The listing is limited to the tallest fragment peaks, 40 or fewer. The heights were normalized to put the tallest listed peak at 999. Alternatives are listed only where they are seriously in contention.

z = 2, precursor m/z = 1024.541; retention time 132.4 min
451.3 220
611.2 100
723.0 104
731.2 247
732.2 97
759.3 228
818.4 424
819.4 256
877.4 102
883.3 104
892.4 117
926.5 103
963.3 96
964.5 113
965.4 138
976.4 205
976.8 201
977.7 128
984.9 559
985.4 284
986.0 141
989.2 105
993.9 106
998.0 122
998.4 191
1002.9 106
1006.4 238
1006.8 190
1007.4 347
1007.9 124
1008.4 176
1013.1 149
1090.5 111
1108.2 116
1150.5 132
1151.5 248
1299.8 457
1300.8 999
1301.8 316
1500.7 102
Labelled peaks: 451.3: y1, 731.2: b6-H2O, 732.2: b6-H2O isotope, 877.4: y5, 976.4: y6, 1299.8: y9
Top candidate: [+42.0106]-MESETEPEPVTLLVK[+304.2071]
P(correct): 0.90
Modifications: acetylation on the N-terminus and a TMTpro tag on K15; Molecular formula: C84[13C]7H151N17[15N]2O31S; Calculated mass: 2047.0720 Da; Bonds covered: 4 of 14; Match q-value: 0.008; Taxon: Homo sapiens; Order taken from the database: M1-E6, P7-P9, T11-V14

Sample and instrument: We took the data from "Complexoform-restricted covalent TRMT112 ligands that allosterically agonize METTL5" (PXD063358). Species sampled: Homo sapiens. Experimental condition: strain: Ramos; material: cells; extract: streptavidin enrichment of probe-labelled proteins (protein-directed ABPP); method: TMT multiplex, MS3, Orbitrap; multiplexed conditions: DMSO or competitors FWG-1A, FWG-1B, FWG-2A, FWG-2B (50 µM, 3 h) followed by alkyne probes FWG-3A, FWG-3B, FWG-4A, FWG-4B (10 µM, 1 h); fraction: 04. Enzyme used for proteolysis: trypsin. These are CID spectra. Fragment masses are of low resolution, good to about 0.5 m/z.